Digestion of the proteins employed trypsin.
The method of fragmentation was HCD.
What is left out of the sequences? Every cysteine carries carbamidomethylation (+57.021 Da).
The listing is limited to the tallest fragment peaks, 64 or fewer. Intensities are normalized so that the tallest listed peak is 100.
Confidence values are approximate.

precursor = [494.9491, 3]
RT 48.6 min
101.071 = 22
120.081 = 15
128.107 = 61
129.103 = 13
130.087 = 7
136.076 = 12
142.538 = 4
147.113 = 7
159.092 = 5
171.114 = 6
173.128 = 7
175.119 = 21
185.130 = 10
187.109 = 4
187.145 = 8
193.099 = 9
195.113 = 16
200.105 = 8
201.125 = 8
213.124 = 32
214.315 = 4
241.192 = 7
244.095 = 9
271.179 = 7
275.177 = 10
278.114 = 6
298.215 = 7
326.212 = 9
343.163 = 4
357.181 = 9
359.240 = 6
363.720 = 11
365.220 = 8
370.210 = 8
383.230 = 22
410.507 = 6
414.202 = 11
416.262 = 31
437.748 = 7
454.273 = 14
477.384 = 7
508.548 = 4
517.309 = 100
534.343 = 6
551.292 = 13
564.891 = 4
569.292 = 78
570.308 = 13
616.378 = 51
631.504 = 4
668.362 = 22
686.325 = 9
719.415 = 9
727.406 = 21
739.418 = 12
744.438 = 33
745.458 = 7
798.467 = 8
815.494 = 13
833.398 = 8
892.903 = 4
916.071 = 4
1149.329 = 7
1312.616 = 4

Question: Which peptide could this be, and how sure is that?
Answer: [Acetyl]-LGLGADVAQVTGALR (confidence 0.99)

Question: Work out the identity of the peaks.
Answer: y5 (517.309) | b6 (569.292) | a1 (128.107) | y6 (616.378) | y7 (744.438) | b2 (213.124) | y4 (416.262) | b4 (383.230) | imm Q (101.071) | b7 (668.362) | y1 (175.119) | y7-NH3 (727.406) | b2-H2O (195.113) | y12-H2O++ (570.308) | y7-H2O++ (363.720) | internal DVAQ (414.202) | a2 (185.130) | internal GAD (244.095) | internal AQ (200.105) | b4-H2O (365.220) | internal VT (201.125) | y2-NH3 (271.179) | a3 (298.215) | internal VT-CO (173.128) | y3 (359.240) | internal GL (171.114) | internal GADV (343.163)

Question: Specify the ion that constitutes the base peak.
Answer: At m/z 517.309 the ion is y5, which denotes the last 5 residues (TGALR), charge 1+.

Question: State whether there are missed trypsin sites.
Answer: Missed cleavages: none.